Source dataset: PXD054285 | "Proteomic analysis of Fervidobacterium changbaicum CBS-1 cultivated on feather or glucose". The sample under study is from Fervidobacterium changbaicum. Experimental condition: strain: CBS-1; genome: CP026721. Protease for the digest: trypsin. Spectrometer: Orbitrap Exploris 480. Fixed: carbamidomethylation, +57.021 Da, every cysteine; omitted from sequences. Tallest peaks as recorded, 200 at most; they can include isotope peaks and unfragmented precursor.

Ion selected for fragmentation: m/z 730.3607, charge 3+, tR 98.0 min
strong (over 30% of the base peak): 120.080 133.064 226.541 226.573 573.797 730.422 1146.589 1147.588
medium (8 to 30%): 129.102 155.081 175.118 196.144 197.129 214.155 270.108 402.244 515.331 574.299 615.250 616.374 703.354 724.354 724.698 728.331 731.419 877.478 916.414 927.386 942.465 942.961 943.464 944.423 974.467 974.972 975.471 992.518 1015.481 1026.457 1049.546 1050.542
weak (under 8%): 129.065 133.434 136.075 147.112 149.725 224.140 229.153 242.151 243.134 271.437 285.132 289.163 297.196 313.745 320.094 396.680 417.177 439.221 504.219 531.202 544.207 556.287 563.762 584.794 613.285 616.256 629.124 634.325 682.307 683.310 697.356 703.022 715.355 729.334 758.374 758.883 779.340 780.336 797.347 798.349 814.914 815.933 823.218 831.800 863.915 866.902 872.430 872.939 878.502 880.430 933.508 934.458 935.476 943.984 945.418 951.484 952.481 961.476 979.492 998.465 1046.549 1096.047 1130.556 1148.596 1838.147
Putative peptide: no reliable match